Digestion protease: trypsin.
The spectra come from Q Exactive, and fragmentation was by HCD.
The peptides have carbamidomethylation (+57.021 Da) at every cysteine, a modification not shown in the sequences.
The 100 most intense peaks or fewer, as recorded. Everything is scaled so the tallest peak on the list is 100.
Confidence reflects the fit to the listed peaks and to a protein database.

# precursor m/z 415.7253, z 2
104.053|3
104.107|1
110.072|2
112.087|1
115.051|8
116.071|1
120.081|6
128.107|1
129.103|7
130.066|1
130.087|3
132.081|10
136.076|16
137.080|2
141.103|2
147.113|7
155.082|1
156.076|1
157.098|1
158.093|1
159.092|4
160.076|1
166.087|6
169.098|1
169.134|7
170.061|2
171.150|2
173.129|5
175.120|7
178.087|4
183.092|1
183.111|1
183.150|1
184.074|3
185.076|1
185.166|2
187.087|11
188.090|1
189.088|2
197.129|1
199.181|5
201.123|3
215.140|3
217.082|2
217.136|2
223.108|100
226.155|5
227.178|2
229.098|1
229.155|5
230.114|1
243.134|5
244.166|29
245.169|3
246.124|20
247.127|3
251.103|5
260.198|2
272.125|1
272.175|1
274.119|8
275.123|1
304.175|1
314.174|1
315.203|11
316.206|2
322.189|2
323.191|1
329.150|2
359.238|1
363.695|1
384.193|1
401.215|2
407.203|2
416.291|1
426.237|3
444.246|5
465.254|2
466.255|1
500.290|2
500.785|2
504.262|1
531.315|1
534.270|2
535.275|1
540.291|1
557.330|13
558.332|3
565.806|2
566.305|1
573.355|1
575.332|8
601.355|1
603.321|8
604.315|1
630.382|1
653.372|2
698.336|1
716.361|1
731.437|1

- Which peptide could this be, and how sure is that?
  SWIEAPK (confidence 99%)

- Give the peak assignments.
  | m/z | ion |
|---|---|
| 129.103 | y1-H2O |
| 130.087 | y1-NH3 |
| 147.113 | y1 |
| 159.092 | imm. W |
| 226.155 | y2-H2O |
| 244.166 | y2 |
| 245.169 | y2 isotope |
| 246.124 | a2 |
| 247.127 | a2 isotope |
| 274.119 | b2 |
| 275.123 | b2 isotope |
| 314.174 | int. IEA |
| 315.203 | y3 |
| 316.206 | y3 isotope |
| 363.695 | y6-NH3²⁺ |
| 426.237 | y4-H2O |
| 444.246 | y4 |
| 557.330 | y5 |
| 558.332 | y5 isotope |

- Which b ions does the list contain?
  b2.

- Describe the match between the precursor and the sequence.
  The expected m/z is 415.7240, making the error +3.2 ppm.

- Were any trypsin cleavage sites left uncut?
  Missed cleavages: none.

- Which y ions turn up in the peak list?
  y1, y2, y3, y4 and y5.